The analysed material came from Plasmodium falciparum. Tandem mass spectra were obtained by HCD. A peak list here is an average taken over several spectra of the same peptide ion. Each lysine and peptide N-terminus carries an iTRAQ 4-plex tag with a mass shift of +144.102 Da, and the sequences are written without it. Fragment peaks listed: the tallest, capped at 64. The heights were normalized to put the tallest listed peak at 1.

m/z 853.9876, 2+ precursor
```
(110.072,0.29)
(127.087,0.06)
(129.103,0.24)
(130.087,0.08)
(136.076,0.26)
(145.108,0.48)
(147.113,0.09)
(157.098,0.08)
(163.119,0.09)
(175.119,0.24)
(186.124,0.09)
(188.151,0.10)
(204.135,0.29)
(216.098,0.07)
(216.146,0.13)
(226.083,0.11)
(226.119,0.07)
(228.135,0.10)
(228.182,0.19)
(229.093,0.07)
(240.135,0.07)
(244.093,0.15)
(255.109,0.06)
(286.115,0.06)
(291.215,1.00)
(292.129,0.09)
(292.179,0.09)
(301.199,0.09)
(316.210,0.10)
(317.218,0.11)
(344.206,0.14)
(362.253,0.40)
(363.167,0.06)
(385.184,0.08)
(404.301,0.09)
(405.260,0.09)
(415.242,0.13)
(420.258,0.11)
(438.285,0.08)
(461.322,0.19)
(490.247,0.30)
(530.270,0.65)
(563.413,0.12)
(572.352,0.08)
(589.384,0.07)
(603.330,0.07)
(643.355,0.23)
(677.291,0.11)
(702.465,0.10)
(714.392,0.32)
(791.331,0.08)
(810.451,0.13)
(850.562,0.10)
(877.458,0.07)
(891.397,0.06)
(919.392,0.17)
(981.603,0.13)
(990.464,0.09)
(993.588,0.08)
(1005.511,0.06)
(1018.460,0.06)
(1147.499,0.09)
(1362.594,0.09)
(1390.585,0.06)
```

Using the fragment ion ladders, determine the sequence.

Charge 2+ and m/z 853.9876 put the neutral mass of the precursor at 1705.961 Da.

The y-ion series, read from the C-terminus, with a start of 19.018 (water plus a proton):
y1 291.215: +272.197 = K(+144.10)
y2 362.253: +71.038 = A
y3 461.322: +99.069 = V
y4 589.384: +128.062 = Q
y5 702.465: +113.081 = L/I
y7 993.588: +291.123 = perhaps Q + Y (order unknown)
What is left from the last y ion to MH+: 713.38 = a gap that this step does not resolve

With a proton (1.007) as the starting point, the b ladder from the N-terminus reads:
b1 216.146: +215.139 = A with the terminal +144.10
b2 344.206: +128.060 = Q
b3 415.242: +71.036 = A
b4 530.270: +115.028 = D
b5 643.355: +113.085 = L/I
b6 714.392: +71.037 = A
b7 877.458: +163.066 = Y
b8 1005.511: +128.053 = Q

Peptide matched to the spectrum: AQADLAYQLQVAK, computed mass 1705.961 Da. The ladders do not distinguish L from I.

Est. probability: 99%
Peak labels: 136.08 = imm Y, 145.11 = cleaved tag, 188.15 = a1+, 216.15 = b1+, 228.14 = int QV, 291.22 = y1+, 292.13 = int YQ, 316.21 = a2+, 344.21 = b2+, 362.25 = y2+, 363.17 = int AYQ, 415.24 = b3+, 461.32 = y3+, 530.27 = b4+, 572.35 = y4-NH3+, 589.38 = y4+, 643.36 = b5+, 702.47 = y5+, 714.39 = b6+, 877.46 = b7+, 993.59 = y7+, 1005.51 = b8+